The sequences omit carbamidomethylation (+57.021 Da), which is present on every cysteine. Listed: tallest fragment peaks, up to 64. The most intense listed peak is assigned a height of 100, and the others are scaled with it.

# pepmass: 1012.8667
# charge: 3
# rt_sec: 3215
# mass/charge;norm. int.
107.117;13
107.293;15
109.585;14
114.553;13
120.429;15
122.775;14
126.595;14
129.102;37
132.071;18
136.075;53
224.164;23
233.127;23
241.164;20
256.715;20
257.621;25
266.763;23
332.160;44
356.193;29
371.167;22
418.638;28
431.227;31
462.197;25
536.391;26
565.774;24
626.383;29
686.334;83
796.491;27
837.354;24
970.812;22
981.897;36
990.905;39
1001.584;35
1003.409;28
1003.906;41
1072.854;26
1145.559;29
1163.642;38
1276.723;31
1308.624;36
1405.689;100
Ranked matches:
* KALLEAGLFGYINQLPYAVSTTPDTEPK [strong]
PTMs: none | Formula: C140H218N32O43 | Calculated monoisotopic mass: 3035.5856 Da | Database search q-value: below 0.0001 | Source protein: Na(+)-translocating NADH-quinone reductase subunit A (nqrA, A0A2M8TJM8) | Protein's organism: Prevotella intermedia | Precursor neutral mass: 3035.578 Da
Interpreted peaks: 686.334 y6, 1145.559 y11, 1308.624 y12, 1405.689 y13, 626.383 b6, 796.491 b8, 1163.642 b11, 1276.723 b12, 129.102 y1-H2O, 332.160 int. PYA, 356.193 int. INQ, 431.227 int. PYAV, 136.075 immonium Y

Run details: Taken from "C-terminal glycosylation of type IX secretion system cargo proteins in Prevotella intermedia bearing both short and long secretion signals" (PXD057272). Sample origin: Prevotella intermedia ATCC 25611 = DSM 20706. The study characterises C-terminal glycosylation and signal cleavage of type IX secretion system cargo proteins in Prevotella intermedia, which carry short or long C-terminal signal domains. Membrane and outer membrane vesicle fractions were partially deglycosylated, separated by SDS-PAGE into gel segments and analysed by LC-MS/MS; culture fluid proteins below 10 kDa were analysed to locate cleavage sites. Conditions of this sample: strain: ATCC 25611; medium: brain-heart infusion and tryptic soy broth with hemin, vitamin K and cysteine; time: 24 h growth. Protease: trypsin. The spectra were recorded on Orbitrap Fusion Lumos.